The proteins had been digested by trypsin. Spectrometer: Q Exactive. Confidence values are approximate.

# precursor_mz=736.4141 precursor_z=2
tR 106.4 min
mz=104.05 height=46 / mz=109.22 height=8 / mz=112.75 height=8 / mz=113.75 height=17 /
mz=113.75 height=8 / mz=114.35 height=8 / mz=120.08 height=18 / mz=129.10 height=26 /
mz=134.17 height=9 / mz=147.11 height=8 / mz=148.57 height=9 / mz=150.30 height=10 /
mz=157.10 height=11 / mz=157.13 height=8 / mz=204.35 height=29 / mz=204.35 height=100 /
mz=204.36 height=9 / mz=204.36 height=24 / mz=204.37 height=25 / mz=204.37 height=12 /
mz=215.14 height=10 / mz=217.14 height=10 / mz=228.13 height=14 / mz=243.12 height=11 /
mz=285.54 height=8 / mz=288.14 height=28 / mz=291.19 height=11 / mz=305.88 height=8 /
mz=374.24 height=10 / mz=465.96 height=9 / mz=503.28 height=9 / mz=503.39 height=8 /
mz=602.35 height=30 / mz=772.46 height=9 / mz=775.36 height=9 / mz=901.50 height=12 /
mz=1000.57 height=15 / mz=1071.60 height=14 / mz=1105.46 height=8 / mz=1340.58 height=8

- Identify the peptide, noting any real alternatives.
    GVMLAVEAVVENLK 0.99

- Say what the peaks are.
  104.05 [imm M], 129.10 [a2], 147.11 [y1], 157.10 [b2], 288.14 [b3], 374.24 [y3], 503.28 [y4], 602.35 [y5], 772.46 [y7], 901.50 [y8], 1000.57 [y9], 1071.60 [y10]

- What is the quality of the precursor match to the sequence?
  Calculated m/z 736.4131 implies an error of +1.4 ppm.

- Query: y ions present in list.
  y1, y3, y4, y5, y7, y8, y9 and y10.

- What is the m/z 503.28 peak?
  Identity of m/z 503.28: y4 - the last 4 residues (ENLK), charge 1+.